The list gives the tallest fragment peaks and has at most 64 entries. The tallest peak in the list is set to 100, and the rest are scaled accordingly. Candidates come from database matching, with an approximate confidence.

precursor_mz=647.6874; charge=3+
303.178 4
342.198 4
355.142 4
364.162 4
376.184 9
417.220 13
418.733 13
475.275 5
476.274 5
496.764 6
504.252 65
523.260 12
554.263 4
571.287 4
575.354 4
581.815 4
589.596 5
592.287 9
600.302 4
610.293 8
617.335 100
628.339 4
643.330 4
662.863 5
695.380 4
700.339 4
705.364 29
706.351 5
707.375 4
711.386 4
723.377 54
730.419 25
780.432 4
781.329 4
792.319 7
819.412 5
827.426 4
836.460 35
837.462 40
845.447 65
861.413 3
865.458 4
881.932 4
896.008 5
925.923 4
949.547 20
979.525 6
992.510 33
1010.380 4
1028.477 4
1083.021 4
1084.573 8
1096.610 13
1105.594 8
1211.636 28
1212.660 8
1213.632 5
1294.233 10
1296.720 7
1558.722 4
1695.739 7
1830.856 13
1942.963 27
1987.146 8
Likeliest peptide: AGHSLGSLILFDILSNQR
Chance of being right: 0.99
Modifications: none
Elemental formula: C86H141N25O26
Share of listed intensity explained: 69%
Cleavages seen: 11 of 17
Taxon: Mus musculus
Neutral mass: 1940.040 Da
Specificity: one end was not made by the enzyme
Order taken from the database: A1-G6, Q17-R18
Identified fragments:
- 617.335: y5
- 504.252: y4
- 845.447: y7
- 723.377: b8
- 836.460: b9
- 992.510: y8
- 705.364: b8-18
- 1211.636: b12
- 730.419: y6
- 949.547: b10
- 417.220: y3
- 418.733: b9^2
- 1096.610: b11
- 523.260: b6
- 376.184: internal LFD
- 592.287: b7-18
- 610.293: b7
- 1105.594: y9
- 496.764: y8^2
- 475.275: b10^2
- 662.863: b13^2
- 695.380: a8
- 600.302: y5-17
- 827.426: y7-18
- 303.178: y2

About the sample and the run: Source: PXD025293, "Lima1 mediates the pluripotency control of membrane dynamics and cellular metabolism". Derived from Mus musculus. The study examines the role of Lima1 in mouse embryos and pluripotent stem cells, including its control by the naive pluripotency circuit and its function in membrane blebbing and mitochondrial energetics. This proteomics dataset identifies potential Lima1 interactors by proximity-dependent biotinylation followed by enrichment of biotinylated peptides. Conditions of this sample: treatment: proximity-dependent biotinylation of Lima1 interactors; extract: anti-biotin antibody enrichment of biotinylated peptides. The digesting enzyme was trypsin. The measurements were made on timsTOF Pro. Multiply charged fragments may be listed at their singly charged m/z, since the data were charge-deconvoluted.